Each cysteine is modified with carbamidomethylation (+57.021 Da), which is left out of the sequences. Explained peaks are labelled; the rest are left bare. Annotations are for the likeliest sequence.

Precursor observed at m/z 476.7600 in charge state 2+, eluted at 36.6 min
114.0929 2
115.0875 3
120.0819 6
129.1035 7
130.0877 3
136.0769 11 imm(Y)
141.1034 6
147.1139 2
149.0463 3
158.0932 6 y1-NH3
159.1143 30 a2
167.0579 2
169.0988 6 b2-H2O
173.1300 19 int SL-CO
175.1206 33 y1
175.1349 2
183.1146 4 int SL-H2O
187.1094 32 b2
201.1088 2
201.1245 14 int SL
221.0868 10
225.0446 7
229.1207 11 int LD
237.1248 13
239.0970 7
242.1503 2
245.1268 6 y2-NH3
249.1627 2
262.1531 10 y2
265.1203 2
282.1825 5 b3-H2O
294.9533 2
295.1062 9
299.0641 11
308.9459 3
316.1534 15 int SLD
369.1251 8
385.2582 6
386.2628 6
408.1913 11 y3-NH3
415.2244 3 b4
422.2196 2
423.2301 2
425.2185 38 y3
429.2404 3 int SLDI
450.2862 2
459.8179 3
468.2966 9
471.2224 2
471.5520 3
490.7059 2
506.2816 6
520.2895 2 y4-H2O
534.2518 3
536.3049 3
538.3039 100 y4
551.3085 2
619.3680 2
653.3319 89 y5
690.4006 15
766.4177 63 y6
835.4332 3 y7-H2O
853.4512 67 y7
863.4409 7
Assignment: VSLDIYSR
Conf.: 0.90
Monoisotopic mass: 951.5025 Da | Share of listed intensity explained: 75% | Taxon: Homo sapiens | Measured neutral mass: 951.505 Da

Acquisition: Derived from Homo sapiens. Protease for the digest: trypsin. MS/MS fragmentation: HCD.